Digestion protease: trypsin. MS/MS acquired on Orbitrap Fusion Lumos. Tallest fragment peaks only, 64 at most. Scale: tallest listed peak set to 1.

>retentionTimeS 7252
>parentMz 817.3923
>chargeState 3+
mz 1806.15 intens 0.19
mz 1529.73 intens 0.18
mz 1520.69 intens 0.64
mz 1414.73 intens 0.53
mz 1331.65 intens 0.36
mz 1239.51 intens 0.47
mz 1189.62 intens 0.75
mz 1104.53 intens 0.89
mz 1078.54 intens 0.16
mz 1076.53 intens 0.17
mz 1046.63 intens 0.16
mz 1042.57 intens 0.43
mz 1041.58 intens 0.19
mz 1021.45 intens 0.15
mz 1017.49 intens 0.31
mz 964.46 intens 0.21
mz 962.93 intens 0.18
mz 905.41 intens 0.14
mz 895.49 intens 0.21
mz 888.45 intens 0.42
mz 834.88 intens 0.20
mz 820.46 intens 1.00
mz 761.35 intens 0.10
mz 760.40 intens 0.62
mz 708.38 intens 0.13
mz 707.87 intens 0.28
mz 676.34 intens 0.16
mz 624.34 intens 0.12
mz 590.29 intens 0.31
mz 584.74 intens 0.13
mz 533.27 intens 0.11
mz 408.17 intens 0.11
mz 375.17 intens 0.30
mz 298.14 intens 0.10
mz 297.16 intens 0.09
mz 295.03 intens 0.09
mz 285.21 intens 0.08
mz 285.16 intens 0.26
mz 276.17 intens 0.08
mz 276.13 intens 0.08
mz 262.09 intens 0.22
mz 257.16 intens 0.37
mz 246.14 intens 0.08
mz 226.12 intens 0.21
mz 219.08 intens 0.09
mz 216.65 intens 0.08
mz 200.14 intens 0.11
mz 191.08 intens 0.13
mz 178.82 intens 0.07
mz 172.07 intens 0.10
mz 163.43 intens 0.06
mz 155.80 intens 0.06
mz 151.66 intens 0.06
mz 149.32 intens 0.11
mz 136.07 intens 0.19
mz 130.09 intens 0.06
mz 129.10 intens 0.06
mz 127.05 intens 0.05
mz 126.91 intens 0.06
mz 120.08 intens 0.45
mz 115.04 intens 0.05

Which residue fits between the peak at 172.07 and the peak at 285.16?
With a residue mass of 113.08, leucine or isoleucine (L/I) matches the gap of 113.09.

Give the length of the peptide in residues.
Number of residues: 21.

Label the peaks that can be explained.
ion	m/z
y10	1104.53
y7	760.40
imm. F	120.08
y8	888.45
a2	257.16
y12	1331.65
b5	590.29
y9	1017.49
b2	285.16
b7	905.41
b4	533.27
b1	172.07
y2	276.17

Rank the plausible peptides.
[Carbamidomethyl]-NLFTGWEDVNLSEQGINEATR - probable, 85%